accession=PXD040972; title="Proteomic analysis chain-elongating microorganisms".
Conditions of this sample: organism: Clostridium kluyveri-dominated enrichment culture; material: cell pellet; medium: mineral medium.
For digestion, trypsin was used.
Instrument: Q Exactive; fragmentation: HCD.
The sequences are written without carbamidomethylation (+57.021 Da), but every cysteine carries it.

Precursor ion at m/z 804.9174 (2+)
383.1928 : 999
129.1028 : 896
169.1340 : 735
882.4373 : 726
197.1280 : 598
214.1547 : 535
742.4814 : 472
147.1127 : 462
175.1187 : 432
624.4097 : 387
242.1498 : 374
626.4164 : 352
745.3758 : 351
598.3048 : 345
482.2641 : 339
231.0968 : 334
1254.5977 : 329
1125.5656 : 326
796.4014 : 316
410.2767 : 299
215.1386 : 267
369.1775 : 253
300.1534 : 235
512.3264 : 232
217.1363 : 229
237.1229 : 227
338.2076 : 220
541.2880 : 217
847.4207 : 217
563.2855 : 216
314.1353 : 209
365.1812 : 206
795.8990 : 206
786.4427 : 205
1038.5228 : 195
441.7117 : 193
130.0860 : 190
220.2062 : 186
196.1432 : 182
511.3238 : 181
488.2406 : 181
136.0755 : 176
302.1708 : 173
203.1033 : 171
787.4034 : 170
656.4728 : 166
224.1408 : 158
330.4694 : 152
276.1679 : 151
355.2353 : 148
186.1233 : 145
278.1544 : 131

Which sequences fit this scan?
QLLESGVHFGHQTR
Est. probability: 0.99

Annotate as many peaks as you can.
175.12,y1
214.15,a2
224.14,b2-H2O
242.15,b2
276.17,y2
338.21,b3-NH3
355.24,b3
541.29,y4
563.29,y10^2
598.30,y5
745.38,y6
795.90,precursor-H2O^2
796.40,precursor-NH3^2
847.42,b8-NH3
882.44,y7
1038.52,y9
1125.57,y10
1254.60,y11

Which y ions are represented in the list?
y1, y2, y4, y5, y6, y7, y9, y10 and y11.